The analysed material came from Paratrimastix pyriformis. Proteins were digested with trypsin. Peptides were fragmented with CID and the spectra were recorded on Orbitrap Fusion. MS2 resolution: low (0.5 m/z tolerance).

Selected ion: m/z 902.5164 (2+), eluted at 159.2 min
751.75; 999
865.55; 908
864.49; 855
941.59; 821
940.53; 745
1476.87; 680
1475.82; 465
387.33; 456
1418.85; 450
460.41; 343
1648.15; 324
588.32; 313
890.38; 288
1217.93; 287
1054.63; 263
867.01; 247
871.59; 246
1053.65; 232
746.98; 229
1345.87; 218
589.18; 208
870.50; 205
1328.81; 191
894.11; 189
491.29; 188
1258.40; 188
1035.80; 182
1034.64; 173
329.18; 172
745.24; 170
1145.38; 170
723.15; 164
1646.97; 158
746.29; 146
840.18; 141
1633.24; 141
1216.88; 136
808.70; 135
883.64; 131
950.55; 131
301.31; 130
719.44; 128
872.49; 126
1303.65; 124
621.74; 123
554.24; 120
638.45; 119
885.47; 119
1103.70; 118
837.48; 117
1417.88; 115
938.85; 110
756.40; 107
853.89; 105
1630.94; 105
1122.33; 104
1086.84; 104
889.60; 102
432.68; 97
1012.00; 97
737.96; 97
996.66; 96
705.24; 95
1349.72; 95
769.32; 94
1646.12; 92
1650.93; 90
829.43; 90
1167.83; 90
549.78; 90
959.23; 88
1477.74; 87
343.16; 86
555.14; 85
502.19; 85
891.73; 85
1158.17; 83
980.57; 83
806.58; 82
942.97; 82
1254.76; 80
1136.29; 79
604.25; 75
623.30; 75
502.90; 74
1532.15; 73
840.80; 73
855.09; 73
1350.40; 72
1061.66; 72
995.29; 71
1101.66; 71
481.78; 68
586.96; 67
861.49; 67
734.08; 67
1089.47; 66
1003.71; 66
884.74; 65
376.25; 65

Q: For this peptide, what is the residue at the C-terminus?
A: Arginine (R).

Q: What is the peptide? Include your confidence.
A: (+229.16)-VMQYIPVIEDIVR, 99%

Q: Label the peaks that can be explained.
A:
864.49  b5
940.53  y8
1475.82  y12
387.33  y3
460.41  b2
588.32  b3
1053.65  y9
329.18  b1
301.31  a1
1417.88  b10
502.19  y4

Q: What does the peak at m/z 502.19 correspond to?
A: The peak at m/z 502.19 belongs to y4, i.e. the last 4 residues (DIVR), charge 1+.